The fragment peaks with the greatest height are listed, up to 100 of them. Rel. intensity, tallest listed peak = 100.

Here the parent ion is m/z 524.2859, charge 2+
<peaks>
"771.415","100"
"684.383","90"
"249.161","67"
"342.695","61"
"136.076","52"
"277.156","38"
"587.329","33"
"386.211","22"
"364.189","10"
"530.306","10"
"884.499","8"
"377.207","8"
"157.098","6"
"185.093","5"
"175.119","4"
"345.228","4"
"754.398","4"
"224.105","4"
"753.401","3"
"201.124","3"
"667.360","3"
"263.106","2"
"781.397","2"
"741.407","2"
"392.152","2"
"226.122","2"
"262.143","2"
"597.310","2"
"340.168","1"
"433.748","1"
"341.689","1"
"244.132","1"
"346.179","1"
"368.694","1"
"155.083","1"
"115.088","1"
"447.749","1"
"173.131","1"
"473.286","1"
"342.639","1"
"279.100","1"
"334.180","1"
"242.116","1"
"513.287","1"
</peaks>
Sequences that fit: {"YLSPGGQGIR": 0.99}
Monoisotopic mass: 1046.5509 Da
Error: +6.1 ppm
Backbone bonds with an ion: 8 of 9
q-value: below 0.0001
From protein: Pyruvate carboxylase (C3Y92_12890, A0A4P6HN69)
Position in protein: 371-380
Measured neutral mass: 1046.557 Da
Stretches of unproven order: G8-I9
Peak labels: 136.076 = imm Y | 155.083 = int PG | 157.098 = int SP-CO | 173.131 = int LS-CO | 175.119 = y1 | 185.093 = int SP | 201.124 = int LS | 224.105 = int SPG-H2O | 242.116 = int SPG | 249.161 = a2 | 277.156 = b2 | 334.180 = y7-NH3^2 | 342.695 = y7^2 | 345.228 = y3 | 346.179 = b3-H2O | 364.189 = b3 | 377.207 = y8-H2O^2 | 386.211 = y8^2 | 433.748 = y9-H2O^2 | 473.286 = y4 | 530.306 = y5 | 587.329 = y6 | 667.360 = y7-NH3 | 684.383 = y7 | 753.401 = y8-H2O | 771.415 = y8 | 884.499 = y9

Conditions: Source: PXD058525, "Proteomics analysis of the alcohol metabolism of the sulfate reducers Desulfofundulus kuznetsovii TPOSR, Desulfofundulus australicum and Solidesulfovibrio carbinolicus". Recorded for this sample: material: cells; genotype: wild type; treatment: electron donor: ethanol; dose: 20 mM; medium: sulfate basal medium with cobalt and vitamin B12; time: mid-exponential phase. Digested with trypsin. Tandem mass spectra were obtained on Orbitrap Exploris 480 by means of HCD fragmentation.